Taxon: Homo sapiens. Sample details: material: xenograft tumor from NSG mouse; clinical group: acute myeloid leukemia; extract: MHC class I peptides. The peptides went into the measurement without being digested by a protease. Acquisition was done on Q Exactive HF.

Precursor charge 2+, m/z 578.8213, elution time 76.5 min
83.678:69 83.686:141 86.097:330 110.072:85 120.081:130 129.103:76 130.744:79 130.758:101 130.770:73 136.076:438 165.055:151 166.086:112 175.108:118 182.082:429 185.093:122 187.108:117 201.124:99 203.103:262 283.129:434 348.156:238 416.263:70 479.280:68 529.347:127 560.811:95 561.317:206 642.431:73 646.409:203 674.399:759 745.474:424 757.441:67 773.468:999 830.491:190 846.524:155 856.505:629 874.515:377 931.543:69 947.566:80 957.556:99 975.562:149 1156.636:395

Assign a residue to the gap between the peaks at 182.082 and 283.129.
Here the gap is 101.047, a match for threonine (T) with its residue mass of 101.048.

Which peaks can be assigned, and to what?
86.10 immonium L/I | 136.08 immonium Y | 175.11 int TT-CO | 182.08 y1 | 185.09 int TT-H2O | 201.12 int VT | 203.10 int TT | 283.13 y2 | 479.28 b8-H2O++ | 561.32 b4 | 646.41 a5 | 674.40 b5 | 745.47 a6 | 773.47 b6 | 846.52 a7 | 856.51 b7-H2O | 874.52 b7 | 947.57 a8 | 957.56 b8-H2O | 975.56 b8 | 1156.64 p

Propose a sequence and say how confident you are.
QRIYLVTTY [almost certain]